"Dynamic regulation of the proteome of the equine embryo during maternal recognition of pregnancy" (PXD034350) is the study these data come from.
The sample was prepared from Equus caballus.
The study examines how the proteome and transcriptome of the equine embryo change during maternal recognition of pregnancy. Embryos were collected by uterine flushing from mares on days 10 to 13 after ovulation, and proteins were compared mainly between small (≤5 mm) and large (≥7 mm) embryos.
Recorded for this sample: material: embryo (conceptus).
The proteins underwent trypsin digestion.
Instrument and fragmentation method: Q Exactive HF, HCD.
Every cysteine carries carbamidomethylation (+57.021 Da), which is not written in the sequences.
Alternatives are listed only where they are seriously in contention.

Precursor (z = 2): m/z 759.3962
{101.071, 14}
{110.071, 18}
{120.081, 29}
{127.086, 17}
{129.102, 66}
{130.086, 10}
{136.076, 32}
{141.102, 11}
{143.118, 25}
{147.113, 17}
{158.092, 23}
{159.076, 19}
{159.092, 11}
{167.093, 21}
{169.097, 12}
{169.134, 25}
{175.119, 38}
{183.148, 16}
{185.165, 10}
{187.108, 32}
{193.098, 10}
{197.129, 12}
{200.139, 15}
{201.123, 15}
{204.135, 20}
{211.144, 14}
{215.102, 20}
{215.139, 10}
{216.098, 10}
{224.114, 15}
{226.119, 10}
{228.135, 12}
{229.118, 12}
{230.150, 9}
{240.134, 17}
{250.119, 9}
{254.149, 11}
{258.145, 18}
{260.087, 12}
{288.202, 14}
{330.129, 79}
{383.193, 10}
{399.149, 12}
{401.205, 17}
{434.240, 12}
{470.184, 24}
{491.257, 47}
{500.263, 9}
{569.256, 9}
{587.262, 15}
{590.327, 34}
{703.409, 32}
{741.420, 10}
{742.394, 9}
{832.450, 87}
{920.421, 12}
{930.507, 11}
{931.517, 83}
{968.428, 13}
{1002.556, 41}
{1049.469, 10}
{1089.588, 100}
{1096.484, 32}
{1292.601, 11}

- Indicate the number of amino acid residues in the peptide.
  Residue count: 15.

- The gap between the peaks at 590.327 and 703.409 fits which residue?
  Measured gap 113.082 versus residue mass 113.084: a match to leucine or isoleucine (L/I).

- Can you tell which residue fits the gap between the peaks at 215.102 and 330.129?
  For a gap of 115.027, the match is aspartate (D), with residue mass 115.027.

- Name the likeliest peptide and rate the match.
  VDDVSAVEIVGGTTR (99%)

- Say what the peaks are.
  1089.588,y11
832.450,y8
931.517,y9
330.129,b3
491.257,y5
1002.556,y10
175.119,y1
590.327,y6
187.108,a2
703.409,y7
158.092,y1-17
215.102,b2
159.076,int(SA)
258.145,int(VSA)
240.134,int(VSA-18)
201.123,int(VE-28)
587.262,b6
434.240,y4
229.118,int(VE)
216.098,int(GGT)
569.256,b6-18

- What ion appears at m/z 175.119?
  That's y1 at m/z 175.119, in other words the last residue (R), charge 1+.

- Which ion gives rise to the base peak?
  Identity of m/z 1089.588: y11 - the last 11 residues (SAVEIVGGTTR), charge 1+.

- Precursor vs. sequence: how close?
  The computed m/z is 759.3939; the error is therefore +3.0 ppm.